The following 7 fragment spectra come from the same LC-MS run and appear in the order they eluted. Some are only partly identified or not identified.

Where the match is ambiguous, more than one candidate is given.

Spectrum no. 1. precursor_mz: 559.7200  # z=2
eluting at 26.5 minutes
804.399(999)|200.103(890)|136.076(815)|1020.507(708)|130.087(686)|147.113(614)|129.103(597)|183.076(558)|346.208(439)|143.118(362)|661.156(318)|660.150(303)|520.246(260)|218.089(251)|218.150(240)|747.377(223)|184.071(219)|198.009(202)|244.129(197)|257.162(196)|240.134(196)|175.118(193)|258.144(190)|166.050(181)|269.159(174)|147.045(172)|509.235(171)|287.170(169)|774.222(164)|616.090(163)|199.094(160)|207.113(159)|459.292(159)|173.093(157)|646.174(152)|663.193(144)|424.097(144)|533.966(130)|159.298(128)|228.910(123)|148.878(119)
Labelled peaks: no assignments
Candidates, best first: unknown

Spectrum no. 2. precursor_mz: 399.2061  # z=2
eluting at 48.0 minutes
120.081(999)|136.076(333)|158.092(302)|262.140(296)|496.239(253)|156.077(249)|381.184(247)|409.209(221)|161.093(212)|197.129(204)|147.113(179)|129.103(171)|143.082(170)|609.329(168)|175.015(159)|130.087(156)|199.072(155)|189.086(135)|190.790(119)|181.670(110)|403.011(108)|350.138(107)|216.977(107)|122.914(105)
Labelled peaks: 147.113 y1+ +K | 262.140 y2+ +D | 409.209 y3+ +F | 496.239 y4+ +S | 609.329 y5+ +L | 189.086 b2+ +ST | 129.103 y1-H2O+ | 130.087 y1-NH3+ | 161.093 a2+ | 350.138 internal SFD | 120.081 imm(F)
Candidates, best first:
#1 STLSFDK [90%]
Protein's organism: Aspergillus fumigatus
Residues whose order the peaks leave open: S1-T2

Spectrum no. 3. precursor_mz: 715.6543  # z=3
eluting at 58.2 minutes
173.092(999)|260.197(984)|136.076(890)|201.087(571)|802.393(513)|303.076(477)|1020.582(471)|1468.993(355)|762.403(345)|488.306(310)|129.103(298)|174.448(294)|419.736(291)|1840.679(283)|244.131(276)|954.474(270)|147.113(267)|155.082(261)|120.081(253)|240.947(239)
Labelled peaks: no assignments
Candidates, best first: none found

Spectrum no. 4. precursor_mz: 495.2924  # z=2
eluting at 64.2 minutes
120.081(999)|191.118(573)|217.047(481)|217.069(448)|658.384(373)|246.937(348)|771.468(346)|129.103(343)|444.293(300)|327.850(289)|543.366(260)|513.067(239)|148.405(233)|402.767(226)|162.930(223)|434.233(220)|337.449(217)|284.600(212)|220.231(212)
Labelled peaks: 444.293 y4+ | 543.366 y5+ +V | 658.384 y6+ +D | 771.468 y7+ +L | 191.118 a2+ | 120.081 imm(F)
Candidates, best first:
#1 AFLDVGLVR [90%]
Protein's organism: Aspergillus fumigatus
Residues whose order the peaks leave open: A1-F2, G6-R9

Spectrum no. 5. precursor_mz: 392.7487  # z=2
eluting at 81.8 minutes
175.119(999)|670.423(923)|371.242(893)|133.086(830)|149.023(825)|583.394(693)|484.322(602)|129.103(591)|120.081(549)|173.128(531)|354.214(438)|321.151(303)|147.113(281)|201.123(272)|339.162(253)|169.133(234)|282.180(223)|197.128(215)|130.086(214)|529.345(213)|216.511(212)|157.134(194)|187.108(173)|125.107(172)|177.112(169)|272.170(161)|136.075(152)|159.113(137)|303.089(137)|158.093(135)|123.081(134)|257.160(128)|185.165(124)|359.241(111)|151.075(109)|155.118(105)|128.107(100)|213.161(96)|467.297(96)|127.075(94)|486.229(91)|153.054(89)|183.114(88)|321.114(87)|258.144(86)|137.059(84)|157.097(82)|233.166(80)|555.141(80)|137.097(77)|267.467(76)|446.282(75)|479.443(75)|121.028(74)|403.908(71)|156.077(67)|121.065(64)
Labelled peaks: no assignments
Candidates, best first: unassigned

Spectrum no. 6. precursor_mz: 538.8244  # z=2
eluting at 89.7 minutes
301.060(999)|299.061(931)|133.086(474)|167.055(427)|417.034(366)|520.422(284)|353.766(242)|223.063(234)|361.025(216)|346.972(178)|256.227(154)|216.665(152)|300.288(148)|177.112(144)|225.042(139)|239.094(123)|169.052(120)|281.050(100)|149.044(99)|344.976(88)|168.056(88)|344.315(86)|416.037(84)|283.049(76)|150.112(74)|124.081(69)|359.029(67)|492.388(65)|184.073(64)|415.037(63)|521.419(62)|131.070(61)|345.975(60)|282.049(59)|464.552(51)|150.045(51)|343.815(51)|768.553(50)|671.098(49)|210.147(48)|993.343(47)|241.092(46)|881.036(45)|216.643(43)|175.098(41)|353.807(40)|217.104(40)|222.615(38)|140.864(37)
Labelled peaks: no assignments
Candidates, best first: unidentified

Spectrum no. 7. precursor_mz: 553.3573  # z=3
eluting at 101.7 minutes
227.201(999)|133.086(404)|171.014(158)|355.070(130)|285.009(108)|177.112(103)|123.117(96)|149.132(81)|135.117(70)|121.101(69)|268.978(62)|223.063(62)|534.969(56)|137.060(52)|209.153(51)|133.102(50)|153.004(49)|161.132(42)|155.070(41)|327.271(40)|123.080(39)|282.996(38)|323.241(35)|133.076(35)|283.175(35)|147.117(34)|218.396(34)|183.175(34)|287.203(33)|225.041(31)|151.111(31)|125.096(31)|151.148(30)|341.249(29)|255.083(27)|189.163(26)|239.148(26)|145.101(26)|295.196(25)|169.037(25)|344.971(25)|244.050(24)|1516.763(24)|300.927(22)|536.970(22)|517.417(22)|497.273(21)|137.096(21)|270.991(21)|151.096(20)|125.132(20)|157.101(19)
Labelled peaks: no assignments
Candidates, best first: no peptide assigned

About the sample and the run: Sample species: Aspergillus fumigatus CEA10. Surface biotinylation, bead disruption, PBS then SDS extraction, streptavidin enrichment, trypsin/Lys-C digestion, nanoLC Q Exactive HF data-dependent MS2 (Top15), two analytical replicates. Recorded for this sample: strain: CEA10; extract: SDS buffer extract. The protease used was trypsin. Instrument for these spectra: Q Exactive HF.